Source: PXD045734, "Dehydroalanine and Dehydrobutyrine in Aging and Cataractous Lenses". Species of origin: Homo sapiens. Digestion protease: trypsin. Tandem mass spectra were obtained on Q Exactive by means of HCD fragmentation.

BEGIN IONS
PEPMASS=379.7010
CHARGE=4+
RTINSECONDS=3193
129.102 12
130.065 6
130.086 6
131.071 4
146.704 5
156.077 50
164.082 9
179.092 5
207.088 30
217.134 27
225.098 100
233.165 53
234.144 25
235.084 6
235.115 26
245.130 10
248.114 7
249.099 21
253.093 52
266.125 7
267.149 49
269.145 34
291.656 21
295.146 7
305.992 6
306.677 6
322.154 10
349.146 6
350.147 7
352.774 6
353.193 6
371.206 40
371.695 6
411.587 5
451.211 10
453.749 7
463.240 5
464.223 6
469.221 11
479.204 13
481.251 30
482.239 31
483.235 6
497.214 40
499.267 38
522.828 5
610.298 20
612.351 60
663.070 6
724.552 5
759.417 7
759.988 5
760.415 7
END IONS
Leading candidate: DHPFLFFIQHSK
ID confidence: confident
PTMs: none
Precursor mass error: +5.2 ppm
Bond coverage: 9 of 11
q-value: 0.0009
Protein match: Serpin B6 (SERPINB6, P35237)
Protein positions: 352-363
Protein's organism: Homo sapiens
Observed mass: 1514.775 Da
Marked peaks: y1-H2O 129.102 | y1-NH3 130.086 | int. PF-CO 217.134 | a2 225.098 | y2 234.144 | b2-H2O 235.084 | int. PF 245.130 | b2 253.093 | int. QH 266.125 | int. FF-CO 267.149 | int. FF 295.146 | y5^2 306.677 | a3 322.154 | b3 350.147 | y3-H2O 353.193 | y3 371.206 | y6-NH3^2 371.695 | y7^2 453.749 | a4 469.221 | b4-H2O 479.204 | y4-H2O 481.251 | y4-NH3 482.239 | b4 497.214 | y4 499.267 | b5 610.298 | y5 612.351 | y6 759.417